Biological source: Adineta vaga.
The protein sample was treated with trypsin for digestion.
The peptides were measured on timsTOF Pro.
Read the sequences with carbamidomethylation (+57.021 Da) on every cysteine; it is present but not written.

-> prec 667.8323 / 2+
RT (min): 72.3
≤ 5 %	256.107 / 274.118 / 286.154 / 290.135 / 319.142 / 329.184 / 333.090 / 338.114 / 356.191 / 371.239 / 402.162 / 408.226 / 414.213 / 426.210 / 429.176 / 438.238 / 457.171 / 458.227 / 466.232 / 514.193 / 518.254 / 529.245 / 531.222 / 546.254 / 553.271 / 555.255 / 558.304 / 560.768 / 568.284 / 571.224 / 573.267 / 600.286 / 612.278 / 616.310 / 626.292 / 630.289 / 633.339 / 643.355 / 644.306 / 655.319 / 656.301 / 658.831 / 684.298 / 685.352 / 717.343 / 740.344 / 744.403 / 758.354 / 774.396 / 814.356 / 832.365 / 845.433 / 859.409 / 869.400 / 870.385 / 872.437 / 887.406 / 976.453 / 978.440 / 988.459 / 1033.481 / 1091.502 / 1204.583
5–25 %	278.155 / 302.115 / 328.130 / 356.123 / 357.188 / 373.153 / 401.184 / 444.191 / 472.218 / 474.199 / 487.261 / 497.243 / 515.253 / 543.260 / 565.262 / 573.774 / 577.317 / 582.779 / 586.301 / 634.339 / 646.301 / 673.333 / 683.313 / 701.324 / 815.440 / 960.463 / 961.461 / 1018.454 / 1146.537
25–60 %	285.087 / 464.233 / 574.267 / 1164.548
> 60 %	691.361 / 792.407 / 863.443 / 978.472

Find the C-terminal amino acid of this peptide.
Lysine, written K.

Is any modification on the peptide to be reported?
Modifications to report: none.

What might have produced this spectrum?
AVWDATGGLWMK - 99%

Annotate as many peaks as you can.
y2 at 278.16; y3 at 464.23; y4 at 577.32; y5 at 634.34; y6 at 691.36; y7 at 792.41; y8 at 863.44; y9 at 978.47; y10 at 1164.55; y10^2 at 582.78; b3 at 357.19; b4 at 472.22; b5 at 543.26; b6 at 644.31; b7 at 701.32; b8 at 758.35; y7-H2O at 774.40; y8-H2O at 845.43; y9-H2O at 960.46; y10-H2O at 1146.54; y10-H2O^2 at 573.77; y10-NH3^2 at 574.27; b6-H2O at 626.29; b7-H2O at 683.31; b8-H2O at 740.34; a6 at 616.31; a7 at 673.33; p-H2O^2 at 658.83; int. WD-CO at 274.12; int. VW at 286.15; int. WD at 302.12; int. TGGL at 329.18; int. WDA at 373.15; int. VWD at 401.18; int. GGLW at 414.21; int. WDAT at 474.20; y9-H2O isotope at 961.46